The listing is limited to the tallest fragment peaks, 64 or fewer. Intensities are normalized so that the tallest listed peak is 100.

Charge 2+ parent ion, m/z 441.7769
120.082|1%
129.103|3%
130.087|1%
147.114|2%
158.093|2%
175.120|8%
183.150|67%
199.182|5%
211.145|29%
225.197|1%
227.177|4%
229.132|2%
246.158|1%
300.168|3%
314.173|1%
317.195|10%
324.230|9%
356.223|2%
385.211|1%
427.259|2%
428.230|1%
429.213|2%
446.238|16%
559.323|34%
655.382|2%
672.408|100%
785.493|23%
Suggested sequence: PILIEAAR
Conf.: 99%
Modifications: none
Elemental formula: C40H71N11O11
Theoretical neutral mass: 881.5335 Da
Matched intensity: 98%
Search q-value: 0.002
Termini: one end was not made by the enzyme
Order taken from the database: none
Annotated peaks: y1-NH3 158.093; y1 175.120; a2 183.150; int(IL-CO) 199.182; b2 211.145; int(IL) 227.177; y2-NH3 229.132; y2 246.158; y3-NH3 300.168; int(IEA) 314.173; y3 317.195; b3 324.230; int(LIE) 356.223; int(IEAA) 385.211; int(LIEA) 427.259; y4-H2O 428.230; y4-NH3 429.213; y4 446.238; y5 559.323; y6-NH3 655.382; y6 672.408; y7 785.493

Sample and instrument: Experimental condition: run type: standard; material: synthetic tryptic peptide pool. Acquisition details: instrument Orbitrap Fusion ETD, fragmentation HCD. The sample consists of synthetic peptides.